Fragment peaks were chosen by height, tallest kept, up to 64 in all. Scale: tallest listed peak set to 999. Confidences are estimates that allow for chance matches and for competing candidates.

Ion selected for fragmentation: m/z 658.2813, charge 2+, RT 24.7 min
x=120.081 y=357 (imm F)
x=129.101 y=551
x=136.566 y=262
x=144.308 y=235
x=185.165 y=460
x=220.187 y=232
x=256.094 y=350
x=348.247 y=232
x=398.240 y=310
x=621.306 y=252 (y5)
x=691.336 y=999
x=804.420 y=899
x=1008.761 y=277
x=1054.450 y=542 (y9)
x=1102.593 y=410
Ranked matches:
* NFGMMNPEGYR (60%)
* anything else (40%)
Measured neutral mass: 1314.548 Da

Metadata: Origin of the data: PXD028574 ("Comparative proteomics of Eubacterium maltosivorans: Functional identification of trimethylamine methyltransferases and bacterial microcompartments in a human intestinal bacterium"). In terms of species, the sample is from Eubacterium maltosivorans. Experimental condition: material: cells; medium: basal medium with 2.5 g/L peptone and 2.5 g/L yeast extract; time: late exponential phase. Proteolysis was carried out with trypsin. Recorded with HCD fragmentation (instrument: Orbitrap Exploris 480).